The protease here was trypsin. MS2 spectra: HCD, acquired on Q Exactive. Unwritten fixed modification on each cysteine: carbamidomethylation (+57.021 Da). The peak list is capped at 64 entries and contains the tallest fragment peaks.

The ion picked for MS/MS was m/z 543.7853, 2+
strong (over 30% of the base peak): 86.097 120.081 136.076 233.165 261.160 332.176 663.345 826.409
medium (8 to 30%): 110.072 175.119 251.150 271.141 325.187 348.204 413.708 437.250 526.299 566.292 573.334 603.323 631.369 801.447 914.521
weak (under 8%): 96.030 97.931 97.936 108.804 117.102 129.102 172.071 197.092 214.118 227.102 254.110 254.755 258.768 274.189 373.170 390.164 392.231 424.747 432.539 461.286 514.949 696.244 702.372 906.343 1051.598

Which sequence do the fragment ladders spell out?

Precursor neutral mass is 1085.556 Da (m/z 543.7853, charge state 2+).

y ions in order from the C-terminus, measured from water plus a proton (19.018):
y1 175.119: +156.101 = R
y2 274.189: +99.070 = V
y3 437.250: +163.061 = Y
y4 566.292: +129.042 = E
y5 663.345: +97.053 = P
y6 826.409: +163.064 = Y
End of the y ladder to MH+: 260.15 = a mass that would fit F + L/I

From these steps alone: <gap 260.15>YPEYVR.

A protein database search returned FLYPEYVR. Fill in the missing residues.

260.15 = FL (calculated 260.152)
Its calculated mass is 1085.555 Da, and the precursor gives 1085.556.

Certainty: firm, 99%
Marked peaks:
mz,ion
86.097,immonium L/I
120.081,immonium F
136.076,immonium Y
175.119,y1
227.102,int(PE)
233.165,a2
261.160,b2
274.189,y2
332.176,y5 2+
390.164,int(YPE)
413.708,y6 2+
437.250,y3
566.292,y4
663.345,y5
826.409,y6